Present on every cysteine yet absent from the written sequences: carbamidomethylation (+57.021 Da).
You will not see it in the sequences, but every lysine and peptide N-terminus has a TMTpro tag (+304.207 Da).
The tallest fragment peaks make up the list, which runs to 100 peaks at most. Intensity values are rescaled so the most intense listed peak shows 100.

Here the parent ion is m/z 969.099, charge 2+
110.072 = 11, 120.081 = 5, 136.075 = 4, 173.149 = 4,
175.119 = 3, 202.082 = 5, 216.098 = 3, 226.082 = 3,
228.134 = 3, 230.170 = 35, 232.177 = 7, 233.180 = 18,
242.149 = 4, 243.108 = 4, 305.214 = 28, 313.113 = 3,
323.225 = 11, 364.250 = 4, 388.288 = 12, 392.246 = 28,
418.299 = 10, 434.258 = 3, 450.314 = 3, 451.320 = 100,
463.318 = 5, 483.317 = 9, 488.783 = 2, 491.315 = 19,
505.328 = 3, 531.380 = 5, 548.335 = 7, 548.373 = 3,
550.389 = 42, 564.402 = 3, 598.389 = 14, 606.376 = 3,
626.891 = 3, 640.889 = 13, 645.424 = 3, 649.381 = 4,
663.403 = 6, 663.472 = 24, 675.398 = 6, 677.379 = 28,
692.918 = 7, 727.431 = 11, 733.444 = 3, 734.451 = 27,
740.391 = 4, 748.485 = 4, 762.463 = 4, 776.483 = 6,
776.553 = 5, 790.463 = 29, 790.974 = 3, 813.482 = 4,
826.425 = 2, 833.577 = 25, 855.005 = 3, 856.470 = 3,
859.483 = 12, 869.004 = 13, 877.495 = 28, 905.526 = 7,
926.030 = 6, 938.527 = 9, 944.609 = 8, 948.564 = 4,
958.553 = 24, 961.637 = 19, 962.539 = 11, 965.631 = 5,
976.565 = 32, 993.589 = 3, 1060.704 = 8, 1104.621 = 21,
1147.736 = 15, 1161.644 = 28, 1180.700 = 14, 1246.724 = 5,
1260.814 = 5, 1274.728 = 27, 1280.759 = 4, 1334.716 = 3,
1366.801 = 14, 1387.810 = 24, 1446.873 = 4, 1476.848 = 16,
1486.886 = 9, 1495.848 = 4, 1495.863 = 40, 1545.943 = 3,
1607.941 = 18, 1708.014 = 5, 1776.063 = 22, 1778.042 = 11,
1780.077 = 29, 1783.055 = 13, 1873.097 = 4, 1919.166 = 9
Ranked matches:
1. SVGELSVQGLIVK 0.99
Modified residues: only the fixed ones | Chemical formula: C75[13C]14H155N17[15N]4O25 | Theoretical neutral mass: 1936.1854 Da | Intensity explained: 53% | Cleavages seen: 12 of 12 | Residues whose order the peaks leave open: none
Annotated peaks:
| m/z | ion |
|---|---|
| 451.320 | y1 |
| 550.389 | y2 |
| 976.565 | b7 |
| 790.463 | b5 |
| 305.214 | cleaved tag |
| 1161.644 | b9 |
| 877.495 | b6 |
| 392.246 | b1 |
| 677.379 | b4 |
| 1274.728 | b10 |
| 833.577 | y5 |
| 1387.810 | b11 |
| 958.553 | b7-H2O |
| 663.472 | y3 |
| 1104.621 | b8 |
| 961.637 | y6 |
| 491.315 | b2 |
| 1147.736 | y8 |
| 859.483 | b6-H2O |
| 1486.886 | b12 |
| 1060.704 | y7 |
| 944.609 | y6-NH3 |
| 548.335 | b3 |
| 776.553 | y4 |
| 1260.814 | y9 |
| 1246.724 | a10 |
| 463.318 | a2 |
| 762.463 | a5 |
| 1446.873 | y11 |
| 948.564 | a7 |
| 649.381 | a4 |
| 364.250 | a1 |
| 228.134 | int VQ |
| 1545.943 | y12 |

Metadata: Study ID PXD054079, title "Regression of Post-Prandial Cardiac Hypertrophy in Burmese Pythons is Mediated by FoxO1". Sampled organism(s): Python bivittatus. Sample conditions: material: heart ventricle tissue; mixed: pooled feeding timepoints (TMT multiplex). The sample was digested using trypsin. Note that the instrument was Q Exactive HF-X. Fragments with a clear isotope pattern were recalculated as singly charged ions.